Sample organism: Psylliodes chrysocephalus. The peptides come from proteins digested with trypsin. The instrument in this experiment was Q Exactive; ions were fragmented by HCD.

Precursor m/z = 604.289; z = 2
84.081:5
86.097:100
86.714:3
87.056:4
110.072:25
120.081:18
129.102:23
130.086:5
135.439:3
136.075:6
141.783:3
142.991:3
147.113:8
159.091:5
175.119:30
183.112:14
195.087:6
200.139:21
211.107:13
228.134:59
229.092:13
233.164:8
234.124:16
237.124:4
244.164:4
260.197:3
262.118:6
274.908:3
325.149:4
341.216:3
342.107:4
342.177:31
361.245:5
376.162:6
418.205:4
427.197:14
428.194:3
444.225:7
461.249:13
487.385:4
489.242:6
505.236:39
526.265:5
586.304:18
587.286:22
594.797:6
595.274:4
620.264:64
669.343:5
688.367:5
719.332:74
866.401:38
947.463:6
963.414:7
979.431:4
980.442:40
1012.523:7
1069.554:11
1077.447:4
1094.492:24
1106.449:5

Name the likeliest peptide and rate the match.
INNFVDSNER
P(correct): 99%
Other candidates: nothing close

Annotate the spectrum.
Imm-L/I	86.097
y6+	719.332
y5+	620.264
b2+	228.134
y8+	980.442
y4+	505.236
y7+	866.401
b3+	342.177
y1+	175.119
y9+	1094.492
a2+	200.139
Imm-F	120.081
int(NF-CO)	234.124
b2-NH3+	211.107
a4+	461.249
int(NN)	229.092
y8-NH3+	963.414
int(NNF)	376.162
b4+	489.242
int(NF)	262.118
y3+	418.205
b3-NH3+	325.149
Imm-N	87.056

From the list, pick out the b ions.
b2, b3 and b4.